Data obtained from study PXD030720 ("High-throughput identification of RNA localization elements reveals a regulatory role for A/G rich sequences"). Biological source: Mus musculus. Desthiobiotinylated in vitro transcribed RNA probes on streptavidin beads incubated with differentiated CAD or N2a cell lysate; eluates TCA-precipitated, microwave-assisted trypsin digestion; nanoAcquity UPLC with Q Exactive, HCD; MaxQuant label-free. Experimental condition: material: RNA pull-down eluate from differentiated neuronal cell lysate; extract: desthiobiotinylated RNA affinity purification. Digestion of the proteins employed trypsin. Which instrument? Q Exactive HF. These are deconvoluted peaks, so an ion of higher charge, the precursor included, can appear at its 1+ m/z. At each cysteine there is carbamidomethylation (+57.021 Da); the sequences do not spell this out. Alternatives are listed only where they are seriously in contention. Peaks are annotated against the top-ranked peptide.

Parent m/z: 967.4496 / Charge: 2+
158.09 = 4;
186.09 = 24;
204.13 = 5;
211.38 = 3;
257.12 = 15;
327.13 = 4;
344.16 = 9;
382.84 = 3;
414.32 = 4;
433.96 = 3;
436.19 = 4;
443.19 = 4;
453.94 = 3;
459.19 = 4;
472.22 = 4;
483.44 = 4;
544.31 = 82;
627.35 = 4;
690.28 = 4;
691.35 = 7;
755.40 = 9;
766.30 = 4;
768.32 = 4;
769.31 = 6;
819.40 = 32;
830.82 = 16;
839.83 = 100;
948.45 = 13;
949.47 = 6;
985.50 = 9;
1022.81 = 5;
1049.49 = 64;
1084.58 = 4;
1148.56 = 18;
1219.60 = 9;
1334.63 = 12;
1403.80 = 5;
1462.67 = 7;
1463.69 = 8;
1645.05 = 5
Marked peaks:
204.13	y2 +GK
544.31	y6
691.35	y7 +M(+15.99)
819.40	y9 +GA
948.45	y10 +E
1049.49	y11 +T
1148.56	y12 +V
1219.60	y13 +A
1334.63	y14 +D
186.09	b2 +NA
257.12	b3 +A
344.16	b4 +S
472.22	b5 +Q
755.40	y9-CH4SO
327.13	b4-NH3
768.32	b8-H2O
769.31	b8-NH3
158.09	a2
459.19	internal SQQD
Assignment: NAASQQDAVTEGAM(+15.99)PAATGK, confident, 99%
Monoisotopic mass: 1932.8847 Da; Mass error: -0.0 ppm; Share of listed intensity explained: 61%; Organism: Mus musculus; Order not fixed by the main ion series: N1-A2, G12-A13, P15-T18, G19-K20